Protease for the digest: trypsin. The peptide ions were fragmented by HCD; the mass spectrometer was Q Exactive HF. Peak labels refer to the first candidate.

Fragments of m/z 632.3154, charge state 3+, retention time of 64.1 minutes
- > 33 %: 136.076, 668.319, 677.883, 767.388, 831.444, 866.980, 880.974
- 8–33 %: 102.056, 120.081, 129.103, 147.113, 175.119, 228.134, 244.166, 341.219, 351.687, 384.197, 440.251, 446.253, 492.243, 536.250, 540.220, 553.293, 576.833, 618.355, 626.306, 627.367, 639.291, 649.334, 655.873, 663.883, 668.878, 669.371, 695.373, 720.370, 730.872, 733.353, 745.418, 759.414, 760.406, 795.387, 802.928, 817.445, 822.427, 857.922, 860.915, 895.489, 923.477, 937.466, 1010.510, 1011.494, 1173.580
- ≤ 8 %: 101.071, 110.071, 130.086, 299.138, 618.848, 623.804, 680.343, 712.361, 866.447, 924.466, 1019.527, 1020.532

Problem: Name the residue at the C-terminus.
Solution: Arginine, i.e. R.

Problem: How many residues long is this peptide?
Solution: 14 residues in total.

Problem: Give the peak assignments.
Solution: y1 (175.119) | y4 (536.250) | y5 (649.334) | y6 (720.370) | y13++ (866.447) | b5++ (351.687) | b9++ (623.804) | b10++ (680.343) | b11++ (730.872) | b13++ (860.915) | y13-NH3++ (857.922) | precursor-H2O+++ (626.306) | imm E (102.056) | imm F (120.081) | imm Y (136.076)

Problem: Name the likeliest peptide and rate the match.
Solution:
* YPRREYYFAITMER [almost certain, 99%]

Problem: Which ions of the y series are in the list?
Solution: y1, y4, y5, y6 and y13.